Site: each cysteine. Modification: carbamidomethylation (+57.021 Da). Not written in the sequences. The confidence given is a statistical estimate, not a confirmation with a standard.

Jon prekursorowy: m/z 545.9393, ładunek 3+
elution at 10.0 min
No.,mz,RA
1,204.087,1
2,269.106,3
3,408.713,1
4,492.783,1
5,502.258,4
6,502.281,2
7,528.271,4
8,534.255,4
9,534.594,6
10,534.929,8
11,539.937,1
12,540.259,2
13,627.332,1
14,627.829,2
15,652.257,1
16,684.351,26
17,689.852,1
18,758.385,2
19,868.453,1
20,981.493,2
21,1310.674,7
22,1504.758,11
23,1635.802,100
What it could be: {"MHGGGPDVTAGRPLDR": "90%"}
Modifications: none; Elemental formula: C67H110N24O22S; Precursor mass error: +0.8 ppm; Cleavages seen: 5 of 15; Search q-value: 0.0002; Observed mass: 1634.796 Da; Residues whose order the peaks leave open: G5-D7, V8-R16
Fragment matches:
269.106  b2
492.783  y9++
502.258  y15+++
539.937  precursor-H2O+++
540.259  precursor-NH3+++
627.332  y12++
652.257  b7
684.351  y14++
868.453  y8-NH3
1310.674  y13
1504.758  y15
1635.802  precursor

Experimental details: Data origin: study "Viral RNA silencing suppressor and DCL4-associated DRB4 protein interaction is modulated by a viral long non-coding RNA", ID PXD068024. Taxonomy: Nicotiana benthamiana. The proteins were cleaved with trypsin.